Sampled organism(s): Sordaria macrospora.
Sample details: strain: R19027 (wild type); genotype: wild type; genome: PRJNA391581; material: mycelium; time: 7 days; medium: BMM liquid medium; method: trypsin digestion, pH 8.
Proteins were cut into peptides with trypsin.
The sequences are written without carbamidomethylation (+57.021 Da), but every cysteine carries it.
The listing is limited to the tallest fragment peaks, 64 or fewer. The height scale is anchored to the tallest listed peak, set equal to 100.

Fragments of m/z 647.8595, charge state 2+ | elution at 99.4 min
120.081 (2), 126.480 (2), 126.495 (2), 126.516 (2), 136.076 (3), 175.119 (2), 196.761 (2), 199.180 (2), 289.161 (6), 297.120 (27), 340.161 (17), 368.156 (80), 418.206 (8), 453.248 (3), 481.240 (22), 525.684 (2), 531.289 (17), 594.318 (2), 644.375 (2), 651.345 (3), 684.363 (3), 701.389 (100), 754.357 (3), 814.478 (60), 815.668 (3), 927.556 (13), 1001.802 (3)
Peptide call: (-17.03)-QANALIGLLENR
Posterior probability: 0.99
Alternatives: none
PTMs: cyclisation to pyroglutamate on the N-terminus
Interpreted peaks: 701.389: y6, 368.156: b4, 814.478: y7, 297.120: b3, 481.240: b5, 340.161: a4, 531.289: y4, 927.556: y8, 418.206: y3, 289.161: y2, 651.345: b7, 684.363: y6-NH3, 453.248: a5, 644.375: y5, 594.318: b6, 175.119: y1